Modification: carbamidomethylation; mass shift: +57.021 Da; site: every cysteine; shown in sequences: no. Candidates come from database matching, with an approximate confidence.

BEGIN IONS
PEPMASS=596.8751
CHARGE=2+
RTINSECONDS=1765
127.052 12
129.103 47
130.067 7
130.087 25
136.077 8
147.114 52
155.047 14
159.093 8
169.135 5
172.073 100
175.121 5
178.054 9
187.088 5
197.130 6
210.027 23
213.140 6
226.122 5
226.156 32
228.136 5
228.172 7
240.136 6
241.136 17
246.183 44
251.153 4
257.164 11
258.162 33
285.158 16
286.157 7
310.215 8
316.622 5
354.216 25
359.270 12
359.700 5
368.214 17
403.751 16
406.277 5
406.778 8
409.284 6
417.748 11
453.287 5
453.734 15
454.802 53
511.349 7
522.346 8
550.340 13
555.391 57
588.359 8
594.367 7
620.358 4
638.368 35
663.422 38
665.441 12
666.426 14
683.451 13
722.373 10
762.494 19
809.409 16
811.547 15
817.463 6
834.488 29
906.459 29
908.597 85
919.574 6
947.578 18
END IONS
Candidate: GNLPKQPVIVK (confidence 99%)
Mods: none
Theoretical neutral mass: 1191.7339 Da
Backbone bonds with an ion: 9 of 10
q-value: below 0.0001
Peak assignments: 129.103 y1-H2O, 130.087 y1-NH3, 147.114 y1, 155.047 b2-NH3, 169.135 int. PV-CO, 172.073 b2, 197.130 int. PV, 226.122 int. QP, 226.156 int. PK, 228.136 int. NL, 228.172 y2-H2O, 246.183 y2, 257.164 a3, 285.158 b3, 310.215 int. PVI, 354.216 int. PKQ, 359.270 y3, 359.700 b7-NH3++, 368.214 b7++, 406.277 y7++, 409.284 int. PVIV, 417.748 b8++, 453.287 int. NLPK, 454.802 y8++, 511.349 y9++, 550.340 int. PKQPV, 555.391 y5, 620.358 b6-H2O, 638.368 b6, 663.422 int. PKQPVI, 666.426 y6-NH3, 683.451 y6, 811.547 y7, 817.463 b8-NH3, 834.488 b8, 908.597 y8, 919.574 a9, 947.578 b9

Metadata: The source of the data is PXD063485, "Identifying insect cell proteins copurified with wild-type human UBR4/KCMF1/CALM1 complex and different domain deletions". The analysed material came from Trichoplusia ni. Recorded for this sample: strain: High Five cells; material: purified recombinant human UBR4/KCMF1/CALM1 complex with copurified insect proteins; extract: HisTrap affinity and size-exclusion purification. Enzyme: trypsin. Spectra were recorded on Orbitrap Exploris 480 using HCD fragmentation.